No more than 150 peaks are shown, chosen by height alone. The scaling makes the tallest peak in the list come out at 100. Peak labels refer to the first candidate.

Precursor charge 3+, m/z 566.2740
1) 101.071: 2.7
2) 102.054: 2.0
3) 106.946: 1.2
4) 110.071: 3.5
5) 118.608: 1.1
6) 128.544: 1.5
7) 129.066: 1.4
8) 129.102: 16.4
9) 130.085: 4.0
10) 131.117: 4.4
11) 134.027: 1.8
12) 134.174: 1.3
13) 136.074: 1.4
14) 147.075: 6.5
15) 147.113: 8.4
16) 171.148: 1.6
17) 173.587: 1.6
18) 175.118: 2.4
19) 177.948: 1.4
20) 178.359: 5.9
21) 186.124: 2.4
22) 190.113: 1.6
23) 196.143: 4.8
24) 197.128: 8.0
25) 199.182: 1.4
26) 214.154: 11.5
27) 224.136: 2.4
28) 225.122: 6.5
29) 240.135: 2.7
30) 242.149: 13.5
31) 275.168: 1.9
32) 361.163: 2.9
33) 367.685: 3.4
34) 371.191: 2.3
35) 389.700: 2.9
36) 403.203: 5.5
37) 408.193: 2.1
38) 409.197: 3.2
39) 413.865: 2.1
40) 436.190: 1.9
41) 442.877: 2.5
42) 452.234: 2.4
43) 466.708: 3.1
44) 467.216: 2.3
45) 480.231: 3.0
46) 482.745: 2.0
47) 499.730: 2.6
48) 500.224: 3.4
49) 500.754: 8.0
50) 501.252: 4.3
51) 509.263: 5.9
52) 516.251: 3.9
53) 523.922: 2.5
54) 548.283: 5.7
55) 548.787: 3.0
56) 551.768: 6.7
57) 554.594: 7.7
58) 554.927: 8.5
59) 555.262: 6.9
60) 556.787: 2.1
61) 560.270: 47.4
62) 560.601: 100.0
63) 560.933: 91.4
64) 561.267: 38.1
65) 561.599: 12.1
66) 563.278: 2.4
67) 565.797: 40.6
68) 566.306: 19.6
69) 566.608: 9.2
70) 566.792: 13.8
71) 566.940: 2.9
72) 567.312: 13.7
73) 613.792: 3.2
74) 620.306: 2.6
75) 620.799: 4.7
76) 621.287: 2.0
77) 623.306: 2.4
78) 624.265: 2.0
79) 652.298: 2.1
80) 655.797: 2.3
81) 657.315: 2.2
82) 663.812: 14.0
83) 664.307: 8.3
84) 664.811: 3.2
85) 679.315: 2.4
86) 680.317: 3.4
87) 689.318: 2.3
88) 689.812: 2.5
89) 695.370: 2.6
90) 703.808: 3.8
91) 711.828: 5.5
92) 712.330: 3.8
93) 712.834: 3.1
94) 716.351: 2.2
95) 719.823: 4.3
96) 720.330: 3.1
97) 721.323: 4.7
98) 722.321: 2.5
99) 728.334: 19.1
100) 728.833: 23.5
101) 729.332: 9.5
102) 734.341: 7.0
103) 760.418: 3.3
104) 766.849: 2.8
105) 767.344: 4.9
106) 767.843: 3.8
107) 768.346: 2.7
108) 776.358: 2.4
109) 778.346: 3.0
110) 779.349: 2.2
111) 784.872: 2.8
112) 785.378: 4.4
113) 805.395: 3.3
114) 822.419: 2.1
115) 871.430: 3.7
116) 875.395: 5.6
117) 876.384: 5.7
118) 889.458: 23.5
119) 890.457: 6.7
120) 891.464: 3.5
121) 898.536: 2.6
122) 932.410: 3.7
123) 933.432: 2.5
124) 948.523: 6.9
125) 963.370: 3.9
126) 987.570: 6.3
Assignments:
560.601 → precursor-NH3(3+)
560.933 → precursor-NH3(3+)+i
560.270 → precursor-H2O(3+)
561.267 → precursor-NH3(3+)+2i
728.833 → y13(2+)+i
728.334 → y13(2+)
129.102 → y1-H2O
663.812 → y12(2+)
242.149 → b2
561.599 → precursor-NH3(3+)+3i
214.154 → a2
729.332 → y13(2+)+2i
147.113 → y1
551.768 → y10(2+)
225.122 → b2-NH3
875.395 → y8
711.828 → b13(2+)
403.203 → b7-NH3(2+)
767.344 → b14-NH3(2+)
721.323 → y6
785.378 → y14(2+)+i
719.823 → y13-NH3(2+)
130.085 → y1-NH3
767.843 → b14-NH3(2+)+i
712.330 → b13(2+)+i
110.071 → immonium H
367.685 → b6-NH3(2+)
805.395 → b7-NH3
712.834 → b13(2+)+2i
720.330 → y13-NH3(2+)+i
778.346 → y7
480.231 → b9-NH3(2+)
361.163 → y6(2+)
784.872 → y14(2+)
766.849 → b14-H2O(2+)
101.071 → a1
768.346 → b14-NH3(2+)+2i
620.306 → y11(2+)
442.877 → y12(3+)
722.321 → y6+i
224.136 → b2-H2O
776.358 → y14-NH3(2+)
452.234 → internal SHRA
371.191 → b3
779.349 → y7+i
822.419 → b7
624.265 → y5
102.054 → immonium E
436.190 → y3
275.168 → y2
ID: QLESHRAPGPSTC[Carboxymethyl]QK
Probability: 99%
Close rivals: none close
Chemical formula: C69H113N23O25S; Theoretical neutral mass: 1695.7999 Da; Share of listed intensity explained: 59%; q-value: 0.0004; Protein: A-kinase anchor protein 4 (AKAP4, Q5JQC9); Protein's organism: Homo sapiens; Residues the ladder does not order: R6-A7, S11-T12

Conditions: Species: Homo sapiens. Sample details: material: sperm; extract: acid-extracted protamines, gel bands of protamine 1 and 2. enzyme=trypsin. Acquisition was done on Orbitrap Fusion Lumos.